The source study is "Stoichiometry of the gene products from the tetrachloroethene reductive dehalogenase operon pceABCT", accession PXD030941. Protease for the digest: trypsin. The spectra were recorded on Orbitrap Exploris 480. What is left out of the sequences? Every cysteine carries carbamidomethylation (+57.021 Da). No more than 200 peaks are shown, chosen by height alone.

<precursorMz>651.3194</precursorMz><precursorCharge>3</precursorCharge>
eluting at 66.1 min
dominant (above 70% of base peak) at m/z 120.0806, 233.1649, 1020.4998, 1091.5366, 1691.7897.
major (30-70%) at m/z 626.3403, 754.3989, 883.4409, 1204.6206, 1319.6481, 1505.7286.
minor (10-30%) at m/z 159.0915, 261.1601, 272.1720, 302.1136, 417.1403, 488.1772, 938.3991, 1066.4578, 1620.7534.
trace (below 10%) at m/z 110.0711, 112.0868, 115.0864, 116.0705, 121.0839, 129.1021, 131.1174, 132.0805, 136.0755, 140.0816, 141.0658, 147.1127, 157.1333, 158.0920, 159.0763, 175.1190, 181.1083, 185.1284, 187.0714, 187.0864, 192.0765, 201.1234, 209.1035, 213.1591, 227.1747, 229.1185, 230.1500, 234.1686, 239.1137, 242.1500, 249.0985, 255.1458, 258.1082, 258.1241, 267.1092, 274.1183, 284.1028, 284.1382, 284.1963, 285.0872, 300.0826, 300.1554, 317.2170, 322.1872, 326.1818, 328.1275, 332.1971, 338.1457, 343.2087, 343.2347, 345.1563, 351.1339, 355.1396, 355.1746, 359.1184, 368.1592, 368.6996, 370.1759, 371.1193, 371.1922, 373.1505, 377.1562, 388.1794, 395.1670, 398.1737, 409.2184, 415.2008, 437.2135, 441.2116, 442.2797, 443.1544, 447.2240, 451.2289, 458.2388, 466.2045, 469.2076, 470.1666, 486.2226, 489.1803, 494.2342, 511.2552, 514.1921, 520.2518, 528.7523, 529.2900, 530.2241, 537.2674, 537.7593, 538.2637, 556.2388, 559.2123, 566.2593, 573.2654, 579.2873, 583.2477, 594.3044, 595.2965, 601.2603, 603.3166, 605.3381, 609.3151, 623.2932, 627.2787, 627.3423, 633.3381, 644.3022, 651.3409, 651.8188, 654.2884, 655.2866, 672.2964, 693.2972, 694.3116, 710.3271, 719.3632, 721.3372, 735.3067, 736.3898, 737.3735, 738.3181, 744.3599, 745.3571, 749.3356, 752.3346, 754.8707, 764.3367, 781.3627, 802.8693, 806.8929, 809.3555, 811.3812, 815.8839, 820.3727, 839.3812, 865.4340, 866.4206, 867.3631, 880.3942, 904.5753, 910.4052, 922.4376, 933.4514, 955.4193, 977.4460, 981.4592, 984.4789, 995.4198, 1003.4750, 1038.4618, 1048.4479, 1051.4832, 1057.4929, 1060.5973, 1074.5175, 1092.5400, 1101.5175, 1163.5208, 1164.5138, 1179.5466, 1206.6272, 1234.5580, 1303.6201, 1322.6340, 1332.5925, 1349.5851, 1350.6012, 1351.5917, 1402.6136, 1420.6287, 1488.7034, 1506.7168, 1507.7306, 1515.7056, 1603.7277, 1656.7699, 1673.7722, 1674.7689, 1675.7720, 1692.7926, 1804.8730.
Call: FIADWDIAHEQPWAPR
Probability correct: 0.99
Modified residues: none | Molecular formula: C92H126N24O24 | Monoisotopic mass: 1950.9377 Da | Matched intensity: 85% | Cleavages seen: 15 of 15 | Precursor neutral mass: 1950.936 Da | Residues the ladder does not order: none
Peak labels:
175.1190  y1+
272.1720  y2+
343.2087  y3+
529.2900  y4+
626.3403  y5+
754.3989  y6+
883.4409  y7+
1020.4998  y8+
1091.5366  y9+
1204.6206  y10+
1319.6481  y11+
1505.7286  y12+
1620.7534  y13+
1691.7897  y14+
1804.8730  y15+
261.1601  b2+
332.1971  b3+
447.2240  b4+
158.0920  y1-NH3+
255.1458  y2-NH3+
326.1818  y3-NH3+
609.3151  y5-NH3+
737.3735  y6-NH3+
865.4340  y7-H2O+
866.4206  y7-NH3+
1003.4750  y8-NH3+
1074.5175  y9-NH3+
537.2674  y9-H2O++
537.7593  y9-NH3++
594.3044  y10-NH3++
1488.7034  y12-NH3+
744.3599  y12-H2O++
1603.7277  y13-NH3+
1673.7722  y14-H2O+
233.1649  a2+
157.1333  int(IA-CO)
159.0763  int(AD-CO)
181.1083  int(AH-CO)
185.1284  int(IA)
187.0714  int(AD)
201.1234  int(DI-CO)
209.1035  int(AH)
229.1185  int(DI)
239.1137  int(HE-CO)
249.0985  int(HE-H2O)
258.1082  int(EQ)
258.1241  int(WA)
267.1092  int(HE)
274.1183  int(DW-CO)
284.1382  int(PW)
300.1554  int(IAD)
302.1136  int(DW)
322.1872  int(IAH)
338.1457  int(AHE)
355.1746  int(PWA)
373.1505  int(ADW)
377.1562  int(HEQ-H2O)
395.1670  int(HEQ)
417.1403  int(DWD)
437.2135  int(DIAH)
451.2289  int(IAHE)
466.2045  int(AHEQ)
488.1772  int(ADWD)
530.2241  int(DWDI)
110.0711  imm H
112.0868  imm R-NH3
120.0806  imm F
159.0915  imm W
121.0839  imm F M+1
234.1686  a2+ M+1
489.1803  int(ADWD) M+1
627.3423  y5+ M+1
1092.5400  y9+ M+1
1674.7689  y14-H2O+ M+1
1675.7720  y14-H2O+ M+2
1692.7926  y14+ M+1